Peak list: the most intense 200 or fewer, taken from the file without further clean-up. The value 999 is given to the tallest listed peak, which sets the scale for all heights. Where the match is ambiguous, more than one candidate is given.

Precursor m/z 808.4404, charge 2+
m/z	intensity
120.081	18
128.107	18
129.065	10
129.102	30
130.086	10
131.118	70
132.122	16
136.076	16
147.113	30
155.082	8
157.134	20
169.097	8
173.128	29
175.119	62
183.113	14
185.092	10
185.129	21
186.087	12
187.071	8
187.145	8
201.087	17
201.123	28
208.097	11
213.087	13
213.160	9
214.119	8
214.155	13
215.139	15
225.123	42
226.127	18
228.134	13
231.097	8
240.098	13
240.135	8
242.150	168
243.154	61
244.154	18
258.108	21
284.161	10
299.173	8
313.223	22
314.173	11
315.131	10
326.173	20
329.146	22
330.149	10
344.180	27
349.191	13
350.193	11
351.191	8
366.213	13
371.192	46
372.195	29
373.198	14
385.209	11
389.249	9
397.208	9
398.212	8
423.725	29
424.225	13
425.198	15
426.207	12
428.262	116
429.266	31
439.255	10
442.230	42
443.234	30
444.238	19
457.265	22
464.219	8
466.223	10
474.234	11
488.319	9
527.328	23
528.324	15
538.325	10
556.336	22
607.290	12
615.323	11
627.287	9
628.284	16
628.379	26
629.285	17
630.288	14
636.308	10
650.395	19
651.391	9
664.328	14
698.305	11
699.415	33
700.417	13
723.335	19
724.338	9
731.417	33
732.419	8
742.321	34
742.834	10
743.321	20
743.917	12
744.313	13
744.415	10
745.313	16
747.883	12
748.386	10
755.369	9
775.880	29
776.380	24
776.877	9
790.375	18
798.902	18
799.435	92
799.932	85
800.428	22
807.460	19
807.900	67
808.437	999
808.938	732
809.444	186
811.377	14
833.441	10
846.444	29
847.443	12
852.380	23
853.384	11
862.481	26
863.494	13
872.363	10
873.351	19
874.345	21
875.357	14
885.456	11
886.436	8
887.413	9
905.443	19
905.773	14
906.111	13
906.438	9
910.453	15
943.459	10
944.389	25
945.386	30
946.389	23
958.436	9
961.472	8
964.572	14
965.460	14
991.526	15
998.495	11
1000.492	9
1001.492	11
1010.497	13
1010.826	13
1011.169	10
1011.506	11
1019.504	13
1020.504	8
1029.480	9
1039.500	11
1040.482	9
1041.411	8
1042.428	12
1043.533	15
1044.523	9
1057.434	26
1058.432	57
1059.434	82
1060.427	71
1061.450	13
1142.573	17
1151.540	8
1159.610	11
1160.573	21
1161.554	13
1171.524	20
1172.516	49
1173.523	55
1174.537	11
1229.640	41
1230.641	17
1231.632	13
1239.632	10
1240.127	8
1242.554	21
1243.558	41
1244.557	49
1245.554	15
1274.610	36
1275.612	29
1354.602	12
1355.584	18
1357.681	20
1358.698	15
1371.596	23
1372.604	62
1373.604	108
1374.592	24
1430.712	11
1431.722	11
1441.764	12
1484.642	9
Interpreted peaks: y1 = 175.119, y6 = 731.417, y7 = 846.444, y7²⁺ = 423.725, y8 = 961.472, y10 = 1159.610, y13²⁺ = 743.917, b2 = 231.097, b3 = 344.180, b4 = 457.265, b5 = 556.336, b8 = 885.456, b13 = 1441.764, y8-H2O = 943.459, y10-NH3 = 1142.573, b2-H2O = 213.087, b3-H2O = 326.173, b4-H2O = 439.255, b5-H2O = 538.325, p-H2O²⁺ = 799.435, p²⁺ = 808.437, y7²⁺+i = 424.225, y6+i = 732.419, y13²⁺+i = 744.415, p-H2O²⁺+i = 799.932, p-H2O²⁺+2i = 800.428, p²⁺+i = 808.938, p²⁺+2i = 809.444, y7+i = 847.443
Candidate: ETILVVDDEASIRR
How sure: probable
Molecular formula: C68H118N20O25; Precursor error: +5.3 ppm; Matched intensity: 42%; Bond coverage: 9 of 13; Measured neutral mass: 1614.866 Da

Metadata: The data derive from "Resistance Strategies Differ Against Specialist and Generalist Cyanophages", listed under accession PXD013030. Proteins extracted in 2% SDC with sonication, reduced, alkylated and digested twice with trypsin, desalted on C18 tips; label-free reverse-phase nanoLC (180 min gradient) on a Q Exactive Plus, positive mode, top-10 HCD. Recorded for this sample: organism: Synechococcus; treatment: cyanophage infection. Enzyme: trypsin. Precursors were fragmented using HCD.